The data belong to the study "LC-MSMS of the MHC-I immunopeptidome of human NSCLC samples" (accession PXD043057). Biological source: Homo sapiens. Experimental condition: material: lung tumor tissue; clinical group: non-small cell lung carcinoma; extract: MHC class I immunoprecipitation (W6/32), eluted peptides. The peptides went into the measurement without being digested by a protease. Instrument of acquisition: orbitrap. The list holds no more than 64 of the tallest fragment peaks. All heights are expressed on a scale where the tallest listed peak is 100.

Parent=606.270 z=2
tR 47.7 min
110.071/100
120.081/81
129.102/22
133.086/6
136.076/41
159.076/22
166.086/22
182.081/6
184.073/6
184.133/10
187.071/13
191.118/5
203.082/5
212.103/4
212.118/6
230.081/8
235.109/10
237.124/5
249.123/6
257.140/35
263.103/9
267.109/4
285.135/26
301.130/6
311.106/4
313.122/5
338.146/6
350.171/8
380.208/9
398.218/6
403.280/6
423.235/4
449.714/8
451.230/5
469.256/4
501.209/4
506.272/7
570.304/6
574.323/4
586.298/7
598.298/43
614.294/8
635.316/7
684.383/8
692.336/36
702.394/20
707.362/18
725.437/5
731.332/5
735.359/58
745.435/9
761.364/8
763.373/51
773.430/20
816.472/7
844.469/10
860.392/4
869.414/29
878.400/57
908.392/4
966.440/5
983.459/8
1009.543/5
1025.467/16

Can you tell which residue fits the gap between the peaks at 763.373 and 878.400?
Subtraction gives 115.027, which matches the residue mass of aspartate (D) (115.027).

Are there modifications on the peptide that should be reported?
No, none to report.

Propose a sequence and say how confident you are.
1. DAFDAGERPSF (prob. 99%)

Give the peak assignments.
y1+ = 166.086, y3+ = 350.171, y4+ = 506.272, y5+ = 635.316, y6+ = 692.336, y7+ = 763.373, y8+ = 878.400, y9+ = 1025.467, b2+ = 187.071, y2-H2O+ = 235.109, y8-H2O+ = 860.392, a2+ = 159.076, imm(F) = 120.081
Probably co-isolated: HFIAEHYM[+15.9949]F (2+, m/z 605.77): b2+ = 285.135, y2+ = 313.122, b3+ = 398.218, b4+ = 469.256, b5+ = 598.298, b6+ = 735.359